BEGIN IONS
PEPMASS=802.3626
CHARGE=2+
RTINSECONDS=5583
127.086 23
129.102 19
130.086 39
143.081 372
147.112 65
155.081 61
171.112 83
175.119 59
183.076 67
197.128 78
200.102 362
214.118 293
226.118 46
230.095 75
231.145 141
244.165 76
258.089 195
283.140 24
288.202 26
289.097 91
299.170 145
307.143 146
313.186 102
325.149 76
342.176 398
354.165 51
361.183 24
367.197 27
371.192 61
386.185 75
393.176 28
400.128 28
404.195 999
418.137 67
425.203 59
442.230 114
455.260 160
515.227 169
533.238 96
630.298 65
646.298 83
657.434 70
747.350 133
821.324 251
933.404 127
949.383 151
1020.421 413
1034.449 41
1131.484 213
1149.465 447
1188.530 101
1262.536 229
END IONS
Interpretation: (carb)-VAQLEAQC(cam)QEPC(cam)K (confidence 0.85) / anything else (confidence 0.15)
Precursor error: -1.5 ppm
Protein's organism: Homo sapiens
Ion assignments: y1-H2O+ (129.102), y1-NH3+ (130.086), b1+ (143.081), y1+ (147.112), int(AQ) (200.102), b2+ (214.118), int(PC(cam)-CO) (230.095), int(PC(cam)) (258.089), int(QC(cam)) (289.097), y2+ (307.143), int(AQL) (313.186), b3-NH3+ (325.149), b3+ (342.176), int(QLE) (371.192), y3-H2O+ (386.185), int(C(cam)QE-H2O) (400.128), y3+ (404.195), int(C(cam)QE) (418.137), int(AQLE) (442.230), b4+ (455.260), y4-H2O+ (515.227), y4+ (533.238), y6+ (821.324), y7+ (949.383), y8+ (1020.421), y9+ (1149.465), y10+ (1262.536)

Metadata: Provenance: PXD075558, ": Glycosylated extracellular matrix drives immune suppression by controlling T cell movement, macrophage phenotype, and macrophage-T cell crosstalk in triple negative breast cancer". Species of origin: Homo sapiens. Cleavage enzyme: trypsin. The peptides were measured on Q Exactive.